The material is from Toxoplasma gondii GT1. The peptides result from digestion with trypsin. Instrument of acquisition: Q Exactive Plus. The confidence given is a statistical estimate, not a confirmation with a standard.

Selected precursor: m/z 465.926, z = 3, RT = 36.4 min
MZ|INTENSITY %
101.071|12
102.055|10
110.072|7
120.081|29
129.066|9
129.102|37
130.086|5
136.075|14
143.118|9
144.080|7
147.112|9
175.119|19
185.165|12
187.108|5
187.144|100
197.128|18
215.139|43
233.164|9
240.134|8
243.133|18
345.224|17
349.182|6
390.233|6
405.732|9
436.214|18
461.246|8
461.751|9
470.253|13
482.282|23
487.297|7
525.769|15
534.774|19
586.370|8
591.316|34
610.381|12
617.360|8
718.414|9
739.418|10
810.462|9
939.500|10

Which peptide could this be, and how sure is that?
TLLEEAEKHGIR, 0.99

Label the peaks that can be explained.
102.055 imm(E), 110.072 imm(H), 175.119 y1, 187.144 a2, 197.128 b2-H2O, 215.139 b2, 243.133 internal-LE, 345.224 y3, 405.732 y7++, 461.246 y8-H2O++, 461.751 y8-H2O++ iso1, 470.253 y8++, 482.282 y4, 525.769 y9-H2O++, 534.774 y9++, 591.316 y10++, 610.381 y5, 739.418 y6, 810.462 y7, 939.500 y8

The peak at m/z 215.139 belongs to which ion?
The annotation at m/z 215.139 is b2, which stands for the first 2 residues (TL), charge 1+.

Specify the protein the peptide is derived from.
Mitochondrial association factor 1 form b1 (MAF1b1, A0A140H546), residues 234 to 245; the same sequence is also encoded elsewhere (other genes: 1).